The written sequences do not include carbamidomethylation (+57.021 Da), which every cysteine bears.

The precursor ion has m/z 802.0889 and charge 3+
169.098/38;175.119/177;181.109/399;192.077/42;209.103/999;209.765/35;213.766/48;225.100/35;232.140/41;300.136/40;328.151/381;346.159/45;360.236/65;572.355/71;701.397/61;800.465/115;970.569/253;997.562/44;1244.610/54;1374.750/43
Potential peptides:
  HAHSVVAGRDFAADGIVEIANVR, 90%
Calculated mass: 2403.2407 Da
Intensity explained: 86%
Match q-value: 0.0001
Observed mass: 2403.245 Da
Peak labels:
- b2+, 209.10
- a2+, 181.11
- b3-H2O+, 328.15
- y9+, 970.57
- y1+, 175.12
- y7+, 800.47
- y5+, 572.36
- y6+, 701.40
- b3+, 346.16
- y13+, 1374.75
- internal-HS, 225.10

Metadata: The specimen is from Microbacterium sp. Sample conditions: strain: HG3. Enzyme used for proteolysis: trypsin. MS/MS acquired on Q Exactive HF.